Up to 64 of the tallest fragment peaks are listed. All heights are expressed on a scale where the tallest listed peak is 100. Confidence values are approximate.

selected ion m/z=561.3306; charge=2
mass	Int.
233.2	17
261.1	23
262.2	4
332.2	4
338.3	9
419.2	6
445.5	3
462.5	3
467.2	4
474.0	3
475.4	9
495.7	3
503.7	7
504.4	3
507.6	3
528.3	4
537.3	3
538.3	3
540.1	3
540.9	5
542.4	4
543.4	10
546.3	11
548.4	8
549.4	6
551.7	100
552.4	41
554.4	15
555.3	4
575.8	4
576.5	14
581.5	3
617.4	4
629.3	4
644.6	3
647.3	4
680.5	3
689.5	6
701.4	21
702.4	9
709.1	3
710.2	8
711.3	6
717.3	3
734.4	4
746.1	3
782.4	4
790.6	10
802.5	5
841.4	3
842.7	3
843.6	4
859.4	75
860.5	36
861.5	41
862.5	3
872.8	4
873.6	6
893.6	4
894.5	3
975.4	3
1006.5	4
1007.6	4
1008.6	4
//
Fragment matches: 233.2 -> a_2 | 261.1 -> b_2 | 332.2 -> b_3 | 475.4 -> y_4 | 546.3 -> b_5 | 576.5 -> y_5 | 647.3 -> b_6 | 689.5 -> y_6 | 734.4 -> b_7 | 790.6 -> y_7 | 843.6 -> y_8-H2O | 861.5 -> y_8
Suggested sequence: IFATLTSQLK, 99%
Error: -2.3 ppm; Bonds covered: 6 of 9; Observed mass: 1120.647 Da; Residues whose order the peaks leave open: I1-F2, Q8-K10

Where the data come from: Species in the dataset: Bathymodiolus thermophilus and Bathymodiolus azoricus. Digestion was done with trypsin. Fragment masses are of low resolution, good to about 0.5 m/z.